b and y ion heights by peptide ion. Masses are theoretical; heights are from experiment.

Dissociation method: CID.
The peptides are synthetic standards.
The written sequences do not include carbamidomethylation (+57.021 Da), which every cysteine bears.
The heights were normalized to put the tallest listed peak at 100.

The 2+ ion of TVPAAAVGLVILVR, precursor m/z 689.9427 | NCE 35
* 274.187 4 [y2]
* 369.213 1 [b4]
* 387.271 4 [y3]
* 440.250 1 [b5]
* 500.355 8 [y4]
* 505.840 2 [y10++]
* 511.287 2 [b6]
* 589.885 100 [y12++]
* 599.424 7 [y5]
* 610.356 4 [b7]
* 639.419 1 [y13++]
* 667.377 8 [b8]
* 712.508 4 [y6]
* 769.529 11 [y7]
* 780.461 2 [b9]
* 868.598 4 [y8]
* 879.530 4 [b10]
* 939.635 3 [y9]
* 992.614 3 [b11]
* 1010.672 1 [y10]
* 1105.698 2 [b12]
* 1178.762 5 [y12]
* 1204.766 2 [b13]

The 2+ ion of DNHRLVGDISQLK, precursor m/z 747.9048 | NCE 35
* 260.197 18 [y2]
* 367.136 4 [b3]
* 368.198 5 [b6++]
* 380.714 3 [y7++]
* 388.255 4 [y3]
* 396.709 4 [b7++]
* 430.248 4 [y8++]
* 454.223 11 [b8++]
* 475.287 14 [y4]
* 486.790 11 [y9++]
* 510.765 21 [b9++]
* 523.237 7 [b4]
* 554.281 12 [b10++]
* 564.840 5 [y10++]
* 588.372 62 [y5]
* 618.310 45 [b11++]
* 633.370 15 [y11++]
* 636.321 10 [b5]
* 674.852 23 [b12++]
* 690.391 100 [y12++]
* 703.398 40 [y6]
* 735.390 25 [b6]
* 760.420 15 [y7]
* 792.411 15 [b7]
* 859.488 5 [y8]
* 907.438 73 [b8]
* 972.572 5 [y9]
* 1020.522 14 [b9]
* 1107.554 7 [b10]
* 1128.674 3 [y10]
* 1235.613 18 [b11]
* 1348.697 10 [b12]

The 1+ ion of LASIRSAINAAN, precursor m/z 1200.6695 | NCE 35
* 541.346 15 [b5]
* 628.378 6 [b6]
* 660.331 1 [y7]
* 699.415 4 [b7]
* 812.499 6 [b8]
* 816.432 2 [y8]
* 926.542 20 [b9]
* 929.516 4 [y9]
* 997.579 19 [b10]
* 1016.548 10 [y10]
* 1068.616 100 [b11]
* 1087.585 9 [y11]

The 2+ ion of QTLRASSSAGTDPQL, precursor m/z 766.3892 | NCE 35
* 357.213 54 [y3]
* 472.240 17 [y4]
* 499.299 3 [b4]
* 570.336 2 [b5]
* 573.288 3 [y5]
* 588.286 3 [b12++]
* 595.294 2 [y12++]
* 630.309 20 [y6]
* 636.813 2 [b13++]
* 651.836 1 [y13++]
* 657.368 12 [b6]
* 701.346 68 [y7]
* 702.360 11 [y14++]
* 744.400 24 [b7]
* 788.378 13 [y8]
* 831.432 18 [b8]
* 875.411 7 [y9]
* 902.469 43 [b9]
* 959.490 8 [b10]
* 1060.538 29 [b11]
* 1175.565 100 [b12]
* 1272.618 2 [b13]

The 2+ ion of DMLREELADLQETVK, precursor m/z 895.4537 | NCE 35
* 347.229 7 [y3]
* 476.271 4 [y4]
* 479.737 2 [b8++]
* 516.260 6 [b4]
* 537.250 5 [b9++]
* 593.792 7 [b10++]
* 604.330 6 [y5]
* 645.302 5 [b5]
* 657.822 5 [b11++]
* 715.878 3 [y12++]
* 717.414 53 [y6]
* 722.343 12 [b12++]
* 772.420 8 [y13++]
* 774.345 18 [b6]
* 822.401 2 [b14++]
* 832.441 10 [y7]
* 837.940 100 [y14++]
* 887.429 19 [b7]
* 903.478 5 [y8]
* 958.466 33 [b8]
* 1016.562 14 [y9]
* 1073.493 96 [b9]
* 1145.605 4 [y10]
* 1186.577 31 [b10]
* 1274.647 6 [y11]
* 1314.636 19 [b11]
* 1443.678 19 [b12]
* 1544.726 8 [b13]
* 1643.795 15 [b14]

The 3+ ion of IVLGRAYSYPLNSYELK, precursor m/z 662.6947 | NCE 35
* 213.160 8 [b2]
* 430.753 1 [b8++]
* 482.261 59 [y8++]
* 512.285 15 [b9++]
* 552.303 4 [y4]
* 560.811 9 [b10++]
* 563.793 8 [y9++]
* 607.309 2 [y10++]
* 610.404 2 [b6]
* 617.353 5 [b11++]
* 639.335 3 [y5]
* 674.375 1 [b12++]
* 717.891 1 [b13++]
* 753.378 10 [y6]
* 773.467 2 [b7]
* 799.422 1 [b14++]
* 830.920 8 [y14++]
* 860.499 7 [b8]
* 863.944 3 [b15++]
* 866.462 4 [y7]
* 887.462 100 [y15++]
* 920.486 1 [b16++]
* 936.996 4 [y16++]
* 963.515 32 [y8]
* 1023.562 22 [b9]

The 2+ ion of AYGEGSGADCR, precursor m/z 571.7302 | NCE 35
* 235.108 22 [b2]
* 292.129 12 [b3]
* 335.150 57 [y2]
* 361.648 3 [y7++]
* 421.172 29 [b4]
* 450.177 25 [y3]
* 454.680 56 [y9++]
* 478.193 5 [b5]
* 521.214 12 [y4]
* 536.212 20 [y10++]
* 565.225 4 [b6]
* 578.235 22 [y5]
* 622.247 3 [b7]
* 665.267 26 [y6]
* 693.284 9 [b8]
* 722.289 100 [y7]
* 808.311 32 [b9]
* 851.331 18 [y8]
* 908.353 90 [y9]
* 968.341 4 [b10]

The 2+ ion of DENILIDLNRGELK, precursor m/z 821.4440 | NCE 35
* 245.077 8 [b2]
* 260.197 10 [y2]
* 359.120 35 [b3]
* 389.239 3 [y3]
* 415.248 3 [y7++]
* 446.261 9 [y4]
* 472.204 39 [b4]
* 472.762 10 [y8++]
* 529.304 7 [y9++]
* 585.288 39 [b5]
* 585.846 15 [y10++]
* 598.817 5 [b10++]
* 602.362 7 [y5]
* 627.328 5 [b11++]
* 642.388 16 [y11++]
* 691.849 12 [b12++]
* 698.372 18 [b6]
* 699.409 49 [y12++]
* 716.405 26 [y6]
* 748.391 9 [b13++]
* 763.930 78 [y13++]
* 813.399 17 [b7]
* 829.489 49 [y7]
* 926.483 14 [b8]
* 944.516 100 [y8]
* 1040.526 14 [b9]
* 1057.600 88 [y9]
* 1170.684 88 [y10]
* 1196.627 16 [b10]
* 1253.648 7 [b11]
* 1283.768 7 [y11]
* 1382.691 58 [b12]
* 1397.811 2 [y12]
* 1495.775 31 [b13]